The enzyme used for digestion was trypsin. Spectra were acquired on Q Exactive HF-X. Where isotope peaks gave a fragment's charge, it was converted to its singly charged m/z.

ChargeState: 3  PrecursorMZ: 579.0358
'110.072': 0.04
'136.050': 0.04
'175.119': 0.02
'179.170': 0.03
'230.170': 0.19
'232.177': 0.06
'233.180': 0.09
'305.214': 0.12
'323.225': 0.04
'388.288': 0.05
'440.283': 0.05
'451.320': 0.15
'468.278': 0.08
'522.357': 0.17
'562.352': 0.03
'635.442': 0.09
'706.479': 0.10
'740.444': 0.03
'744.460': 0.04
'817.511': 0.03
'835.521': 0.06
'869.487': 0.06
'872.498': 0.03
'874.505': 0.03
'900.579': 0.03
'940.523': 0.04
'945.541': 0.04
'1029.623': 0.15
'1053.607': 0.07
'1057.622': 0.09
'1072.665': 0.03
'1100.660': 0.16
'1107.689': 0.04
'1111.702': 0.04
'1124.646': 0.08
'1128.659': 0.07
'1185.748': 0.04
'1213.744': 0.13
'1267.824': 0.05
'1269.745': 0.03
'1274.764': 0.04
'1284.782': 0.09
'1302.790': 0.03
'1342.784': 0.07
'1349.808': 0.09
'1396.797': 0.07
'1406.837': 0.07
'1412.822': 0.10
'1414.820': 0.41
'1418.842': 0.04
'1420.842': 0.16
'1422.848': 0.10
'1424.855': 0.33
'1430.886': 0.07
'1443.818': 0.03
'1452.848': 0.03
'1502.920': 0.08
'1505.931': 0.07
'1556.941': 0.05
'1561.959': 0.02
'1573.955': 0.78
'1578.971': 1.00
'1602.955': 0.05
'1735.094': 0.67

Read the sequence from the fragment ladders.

The precursor at m/z 579.0358, charge 3+, has a neutral mass of 1734.086 Da.

The y-ion series, read from the C-terminus, with a start of 19.018 (water plus a proton):
y1 451.320: +432.302 = K(+304.21)
y2 522.357: +71.037 = A
y3 635.442: +113.085 = L/I
y4 706.479: +71.037 = A
y5 835.521: +129.042 = E
y6 1267.824: +432.303 = K(+304.21)
Subtract the last y ion from the whole peptide (MH+): 467.27 = Y with the terminal +304.21

With a proton (1.007) as the starting point, the b ladder from the N-terminus reads:
b1 468.278: +467.271 = Y with the terminal +304.21
b2 900.579: +432.301 = K(+304.21)
b3 1029.623: +129.044 = E
b4 1100.660: +71.037 = A
b5 1213.744: +113.084 = L/I
b6 1284.782: +71.038 = A
Step from the last b ion to MH+ less water: 432.30 = K(+304.21)

Record: peptide [+304.2071]-YK[+304.2071]EALAK[+304.2071], matched; mass 1734.086 Da, calculated. These steps cannot tell L from I.

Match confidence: 0.99
Peak labels: 451.320 (y1), 522.357 (y2), 635.442 (y3), 706.479 (y4), 835.521 (y5), 1267.824 (y6), 468.278 (b1), 900.579 (b2), 1029.623 (b3), 1100.660 (b4), 1213.744 (b5), 1284.782 (b6), 817.511 (y5-H2O), 440.283 (a1), 1072.665 (a4), 1185.748 (a5), 1735.094 (p), 305.214 (intact tag)